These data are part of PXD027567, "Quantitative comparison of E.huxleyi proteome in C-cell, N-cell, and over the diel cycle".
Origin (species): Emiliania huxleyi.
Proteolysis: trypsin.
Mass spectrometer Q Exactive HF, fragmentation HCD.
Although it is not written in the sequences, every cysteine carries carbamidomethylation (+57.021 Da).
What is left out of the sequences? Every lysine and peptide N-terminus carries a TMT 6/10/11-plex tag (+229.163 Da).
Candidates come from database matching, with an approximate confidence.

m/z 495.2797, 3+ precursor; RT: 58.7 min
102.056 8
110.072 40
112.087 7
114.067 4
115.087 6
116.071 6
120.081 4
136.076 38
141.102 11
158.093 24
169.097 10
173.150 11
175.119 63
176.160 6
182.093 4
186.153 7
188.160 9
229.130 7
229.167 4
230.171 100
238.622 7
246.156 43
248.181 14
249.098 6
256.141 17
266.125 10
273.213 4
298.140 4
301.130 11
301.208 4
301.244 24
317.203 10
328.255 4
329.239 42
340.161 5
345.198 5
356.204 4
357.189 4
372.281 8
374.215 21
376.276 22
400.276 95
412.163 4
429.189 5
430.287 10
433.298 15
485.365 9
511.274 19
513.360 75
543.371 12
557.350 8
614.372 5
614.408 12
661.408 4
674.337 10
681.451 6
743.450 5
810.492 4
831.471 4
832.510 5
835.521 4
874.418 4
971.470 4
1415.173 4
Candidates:
* VALPAEYHQAR [0.99]
Formula: C64[13C]4H107N18[15N]O18; Calculated mass: 1482.8146 Da; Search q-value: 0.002; Stretches of unproven order: none
Peak labels: 102.056 is imm(E) | 110.072 is imm(H) | 112.087 is imm(R-NH3) | 136.076 is imm(Y) | 141.102 is PA-CO internal | 158.093 is y(1)-NH3 | 169.097 is PA internal | 175.119 is y(1) | 229.130 is y(2)-NH3 | 230.171 is intact tag | 246.156 is y(2) | 256.141 is y(4) 2+ | 266.125 is HQ internal | 298.140 is PAE internal | 301.130 is YH internal | 301.244 is a(1) | 329.239 is b(1) | 356.204 is y(3)-H2O | 357.189 is y(3)-NH3 | 372.281 is a(2) | 374.215 is y(3) | 400.276 is b(2) | 429.189 is YHQ internal | 485.365 is a(3) | 511.274 is y(4) | 513.360 is b(3) | 674.337 is y(5) | 681.451 is b(5) | 810.492 is b(6) | 874.418 is y(7) | 971.470 is y(8)